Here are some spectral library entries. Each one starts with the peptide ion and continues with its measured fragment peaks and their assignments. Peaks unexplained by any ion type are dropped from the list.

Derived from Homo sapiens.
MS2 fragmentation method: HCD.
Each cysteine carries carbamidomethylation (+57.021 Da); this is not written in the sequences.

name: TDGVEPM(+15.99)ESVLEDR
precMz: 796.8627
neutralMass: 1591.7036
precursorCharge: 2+
peak_list:
- [129.103, 10.3, "GV-CO internal"]
- [157.098, 5.9, "GV internal"]
- [175.120, 8.0, "y1+"]
- [189.087, 1.7, "a2+"]
- [217.083, 11.4, "b2+"]
- [229.119, 1.1, "VE internal"]
- [245.097, 4.6, "PM(+15.99) internal"]
- [256.094, 2.8, "b3-H2O+"]
- [272.125, 4.7, "DGV internal"]
- [274.104, 40.6, "b3+"]
- [277.088, 1.3, "M(+15.99)E internal"]
- [286.142, 3.1, "GVE internal"]
- [290.147, 10.0, "y2+"]
- [345.178, 26.4, "a4+"]
- [355.163, 7.0, "b4-H2O+"]
- [356.130, 1.7, "EPM(+15.99)-H2O internal"]
- [373.173, 17.1, "b4+"]
- [374.140, 4.5, "EPM(+15.99) internal"]
- [401.171, 4.2, "DGVE internal"]
- [419.190, 10.3, "y3+"]
- [474.221, 8.0, "a5+"]
- [484.206, 11.6, "b5-H2O+"]
- [502.215, 12.0, "b5+"]
- [514.260, 8.4, "y4-H2O+"]
- [532.273, 16.0, "y4+"]
- [537.748, 1.0, "y9-NH3++"]
- [546.257, 57.5, "y9++"]
- [718.375, 15.1, "y6+"]
- [829.412, 1.3, "y7-H2O+"]
- [847.420, 13.5, "y7+"]
- [930.452, 2.7, "y8-CH4SO+"]
- [1027.508, 59.3, "y9-CH4SO+"]
- [1073.501, 3.7, "y9-H2O+"]
- [1074.490, 1.1, "y9-NH3+"]
- [1091.507, 100.0, "y9+"]
- [1156.547, 11.4, "y10-CH4SO+"]
- [1202.533, 6.1, "y10-H2O+"]
- [1220.548, 23.7, "y10+"]
- [1376.646, 1.6, "y12+"]
Probability: 99%